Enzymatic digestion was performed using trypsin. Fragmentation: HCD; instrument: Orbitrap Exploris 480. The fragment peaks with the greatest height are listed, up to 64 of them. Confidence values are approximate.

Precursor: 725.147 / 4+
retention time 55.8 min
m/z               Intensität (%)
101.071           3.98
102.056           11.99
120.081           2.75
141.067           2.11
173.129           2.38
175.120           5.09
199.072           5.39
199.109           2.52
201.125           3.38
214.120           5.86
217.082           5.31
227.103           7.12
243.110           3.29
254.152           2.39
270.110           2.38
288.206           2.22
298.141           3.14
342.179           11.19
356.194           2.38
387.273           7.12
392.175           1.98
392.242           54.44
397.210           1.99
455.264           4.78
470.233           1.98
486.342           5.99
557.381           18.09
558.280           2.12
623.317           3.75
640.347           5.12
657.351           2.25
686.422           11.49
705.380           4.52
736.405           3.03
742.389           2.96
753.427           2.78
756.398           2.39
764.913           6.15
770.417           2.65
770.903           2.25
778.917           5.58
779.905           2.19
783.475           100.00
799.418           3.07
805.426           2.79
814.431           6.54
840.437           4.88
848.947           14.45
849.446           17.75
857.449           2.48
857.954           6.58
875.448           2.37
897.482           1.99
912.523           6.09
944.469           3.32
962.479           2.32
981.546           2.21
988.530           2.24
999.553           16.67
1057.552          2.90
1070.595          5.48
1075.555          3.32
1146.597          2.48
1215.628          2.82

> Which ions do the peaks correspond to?
101.071 [imm. Q], 102.056 [imm. E], 120.081 [imm. F], 173.129 [internal-LS-CO], 175.120 [y1], 199.072 [internal-SE-H2O], 199.109 [internal-EP-CO], 201.125 [internal-LS], 214.120 [b2], 217.082 [internal-SE], 227.103 [internal-EP], 243.110 [internal-NQ], 288.206 [y2], 298.141 [internal-PEA], 342.179 [b3], 356.194 [internal-NQL], 387.273 [y3], 392.242 [y7^2+], 397.210 [internal-PEAV], 455.264 [b4], 486.342 [y4], 557.381 [y5], 623.317 [b6-NH3], 640.347 [b6], 686.422 [y6], 705.380 [b13^2+], 736.405 [b7-NH3], 753.427 [b7], 778.917 [b14^2+], 783.475 [y7], 805.426 [b15-H2O^2+], 814.431 [b15^2+], 848.947 [b16-H2O^2+], 849.446 [b16-NH3^2+], 857.954 [b16^2+], 912.523 [y8], 981.546 [y9-H2O], 999.553 [y9], 1070.595 [y10]

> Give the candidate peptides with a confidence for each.
VNQLNALSEAVRNFASLASEPEAVVLR, 99%

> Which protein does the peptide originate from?
DUF3786 domain-containing protein (SAMN02745219_00942, A0A1M6DKE7, Desulfofundulus thermosubterraneus), residues 2 to 28.

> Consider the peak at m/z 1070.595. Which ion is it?
m/z 1070.595 is labelled y10, which refers to the last 10 residues (ASEPEAVVLR), charge 1+.

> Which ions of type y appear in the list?
y1, y2, y3, y4, y5, y6, y7, y8, y9 and y10.